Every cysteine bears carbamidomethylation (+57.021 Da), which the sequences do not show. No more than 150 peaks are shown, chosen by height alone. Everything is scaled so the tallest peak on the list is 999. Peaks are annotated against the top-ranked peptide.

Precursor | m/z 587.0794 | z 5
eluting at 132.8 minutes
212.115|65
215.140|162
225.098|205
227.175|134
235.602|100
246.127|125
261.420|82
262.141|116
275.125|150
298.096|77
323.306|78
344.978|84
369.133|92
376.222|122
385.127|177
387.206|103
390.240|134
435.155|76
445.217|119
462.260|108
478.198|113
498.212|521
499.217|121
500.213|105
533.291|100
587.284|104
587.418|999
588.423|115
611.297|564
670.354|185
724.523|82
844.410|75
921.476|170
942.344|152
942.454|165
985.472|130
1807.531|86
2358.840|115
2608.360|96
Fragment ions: 215.140 internal TL; 225.098 b2+; 227.175 internal LL; 262.141 y2+; 275.125 internal HH; 298.096 internal HC; 369.133 internal ACH; 385.127 b3+; 387.206 internal CLL; 435.155 internal CHH; 462.260 y4+; 498.212 b4+; 499.217 b4+ isotope; 533.291 y5+; 611.297 b5+; 670.354 y6+; 921.476 y9-CH4SO+; 985.472 y9+
First choice: SHCLLVTLACHHPGDFTPAM[Oxidation]HASLDK
P(correct): 45%
Competing matches: SHCLLVTLACHHPGDFTP[Oxidation]AMHASLDK, 35%; SHCLLVTLACHHP[Oxidation]GDFTPAMHASLDK, 10%
The fragments leave the site open.

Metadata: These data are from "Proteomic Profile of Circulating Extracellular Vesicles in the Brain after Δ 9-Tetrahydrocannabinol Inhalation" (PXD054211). The sample derives from Rattus norvegicus. Experimental condition: strain: Wistar; material: cerebrospinal fluid extracellular vesicles; extract: size-exclusion EV isolation, RIPA lysis, tryptic digest. Protein digestion was performed with trypsin. Recorded on Q Exactive HF-X.